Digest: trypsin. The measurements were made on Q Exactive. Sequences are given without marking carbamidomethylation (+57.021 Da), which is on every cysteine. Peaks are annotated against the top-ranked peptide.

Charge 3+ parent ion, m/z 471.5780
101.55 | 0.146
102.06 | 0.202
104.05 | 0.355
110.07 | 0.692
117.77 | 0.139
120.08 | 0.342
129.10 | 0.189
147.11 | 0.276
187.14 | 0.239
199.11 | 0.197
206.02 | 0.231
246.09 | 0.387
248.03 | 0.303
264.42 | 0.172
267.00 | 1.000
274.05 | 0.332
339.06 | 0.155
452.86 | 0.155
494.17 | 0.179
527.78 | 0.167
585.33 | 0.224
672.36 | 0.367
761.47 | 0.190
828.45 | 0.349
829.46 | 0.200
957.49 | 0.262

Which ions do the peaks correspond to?
147.11: y1; 585.33: y5; 672.36: y6; 828.45: y8; 957.49: y9; 527.78: y10 2+; 246.09: b2; 129.10: y1-H2O; 102.06: immonium E; 104.05: immonium M; 110.07: immonium H

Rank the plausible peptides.
MNIPEGVSSHTLK
Match probability: 0.99

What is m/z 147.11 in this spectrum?
The peak at m/z 147.11 belongs to y1, i.e. the last residue (K), charge 1+.

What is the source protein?
BPI fold containing family B, member 9B (Bpifb9b, A2AJD1), residues 563 to 575.

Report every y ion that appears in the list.
y1, y5, y6, y8, y9 and y10.

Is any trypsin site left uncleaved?
No missed sites.